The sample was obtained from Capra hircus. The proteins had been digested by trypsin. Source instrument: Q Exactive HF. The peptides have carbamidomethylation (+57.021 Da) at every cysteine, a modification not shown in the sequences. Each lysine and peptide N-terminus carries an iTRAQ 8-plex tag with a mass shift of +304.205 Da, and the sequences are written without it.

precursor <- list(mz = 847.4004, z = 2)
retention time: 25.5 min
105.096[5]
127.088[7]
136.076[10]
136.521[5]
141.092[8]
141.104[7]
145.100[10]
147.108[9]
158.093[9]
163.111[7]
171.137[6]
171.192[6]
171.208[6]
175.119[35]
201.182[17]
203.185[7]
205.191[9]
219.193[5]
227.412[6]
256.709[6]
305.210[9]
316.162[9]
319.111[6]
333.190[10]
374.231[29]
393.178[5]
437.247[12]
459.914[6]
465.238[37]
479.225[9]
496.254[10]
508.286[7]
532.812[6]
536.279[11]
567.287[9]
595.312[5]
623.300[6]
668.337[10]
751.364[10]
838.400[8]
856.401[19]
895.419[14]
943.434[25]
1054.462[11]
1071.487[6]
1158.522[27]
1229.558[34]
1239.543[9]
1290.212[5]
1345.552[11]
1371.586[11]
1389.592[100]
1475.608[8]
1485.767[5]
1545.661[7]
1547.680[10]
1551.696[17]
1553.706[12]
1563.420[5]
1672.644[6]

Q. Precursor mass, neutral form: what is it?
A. Using (m/z − 1.00728) × 2, the mass is 1692.786 Da.

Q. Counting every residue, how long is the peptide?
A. Residues: 13.

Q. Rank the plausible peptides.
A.
1. CASQSGMTAYGTR | 99%

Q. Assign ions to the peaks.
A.
m/z 465.238: b1
m/z 175.119: y1
m/z 1229.558: y12
m/z 1158.522: y11
m/z 943.434: y9
m/z 856.401: y8
m/z 895.419: b6
m/z 437.247: a1
m/z 1054.462: y10-NH3
m/z 536.279: b2
m/z 668.337: y6
m/z 333.190: y3
m/z 136.076: imm(Y)
m/z 496.254: y4
m/z 751.364: b4
m/z 567.287: y5
m/z 305.210: cleaved tag
m/z 158.093: y1-NH3
m/z 316.162: y3-NH3
m/z 479.225: y4-NH3
m/z 838.400: b5
m/z 508.286: a2
m/z 1071.487: y10
m/z 623.300: b3
m/z 595.312: a3
m/z 393.178: TAYG internal

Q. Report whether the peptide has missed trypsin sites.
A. Count: 0.